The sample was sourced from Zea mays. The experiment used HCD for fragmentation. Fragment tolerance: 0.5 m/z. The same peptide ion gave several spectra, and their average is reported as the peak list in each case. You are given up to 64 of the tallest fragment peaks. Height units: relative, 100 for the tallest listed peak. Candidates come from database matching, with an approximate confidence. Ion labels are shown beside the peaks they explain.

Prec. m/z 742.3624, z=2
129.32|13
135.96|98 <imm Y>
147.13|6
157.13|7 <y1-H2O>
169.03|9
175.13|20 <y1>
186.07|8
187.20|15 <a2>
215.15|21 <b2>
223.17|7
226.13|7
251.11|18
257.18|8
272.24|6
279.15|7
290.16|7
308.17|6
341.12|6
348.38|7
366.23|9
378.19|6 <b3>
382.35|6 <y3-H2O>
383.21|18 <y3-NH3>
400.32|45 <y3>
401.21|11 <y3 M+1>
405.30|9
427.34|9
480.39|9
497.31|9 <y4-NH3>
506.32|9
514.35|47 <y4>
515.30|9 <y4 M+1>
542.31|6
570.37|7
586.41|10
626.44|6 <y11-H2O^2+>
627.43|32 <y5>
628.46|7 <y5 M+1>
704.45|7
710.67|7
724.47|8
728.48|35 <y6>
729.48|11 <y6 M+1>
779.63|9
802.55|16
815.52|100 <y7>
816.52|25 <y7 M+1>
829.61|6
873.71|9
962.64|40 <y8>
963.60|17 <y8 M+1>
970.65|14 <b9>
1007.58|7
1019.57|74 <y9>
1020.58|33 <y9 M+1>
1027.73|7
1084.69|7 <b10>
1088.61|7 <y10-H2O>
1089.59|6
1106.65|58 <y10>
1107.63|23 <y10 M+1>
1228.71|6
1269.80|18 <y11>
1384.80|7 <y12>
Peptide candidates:
  VDYSGFSTINPQR, 0.99
Modified residues: none; Calculated monoisotopic mass: 1482.7103 Da; Cleavages seen: 11 of 12